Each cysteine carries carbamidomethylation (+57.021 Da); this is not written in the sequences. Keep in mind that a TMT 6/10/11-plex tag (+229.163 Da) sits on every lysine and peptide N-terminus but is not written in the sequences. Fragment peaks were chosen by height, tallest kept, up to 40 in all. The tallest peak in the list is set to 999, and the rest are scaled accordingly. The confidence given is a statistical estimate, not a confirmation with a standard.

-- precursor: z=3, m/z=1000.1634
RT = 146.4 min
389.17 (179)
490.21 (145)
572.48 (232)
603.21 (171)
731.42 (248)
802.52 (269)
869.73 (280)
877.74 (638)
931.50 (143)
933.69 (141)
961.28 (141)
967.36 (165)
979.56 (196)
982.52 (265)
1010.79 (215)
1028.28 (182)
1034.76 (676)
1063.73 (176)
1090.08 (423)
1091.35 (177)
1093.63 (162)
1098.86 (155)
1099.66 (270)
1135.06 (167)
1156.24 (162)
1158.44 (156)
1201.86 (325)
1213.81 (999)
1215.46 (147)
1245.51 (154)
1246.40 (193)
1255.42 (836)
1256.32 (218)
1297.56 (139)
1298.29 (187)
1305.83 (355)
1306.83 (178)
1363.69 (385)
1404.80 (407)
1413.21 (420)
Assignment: YCGQLQM[Dioxidation]IQEQISNLEAQITDVR (35%)
Annotation:
389.17: y3
490.21: y4
603.21: y5
731.42: y6
802.52: y7
931.50: y8
1158.44: y10
1245.51: y11
1010.79: y17++
979.56: b6
877.74: b12++
1034.76: b15++
1098.86: b16++
1305.83: b20++
1090.08: b16-H2O++
1246.40: b19-H2O++
1255.42: b19++ or b8

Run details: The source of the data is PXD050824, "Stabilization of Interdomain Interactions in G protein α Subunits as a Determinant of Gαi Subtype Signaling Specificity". The sample was prepared from Homo sapiens. The proteins had been digested by trypsin. The instrument in this experiment was Orbitrap Fusion; ions were fragmented by CID. Fragment m/z values are accurate only to about 0.5.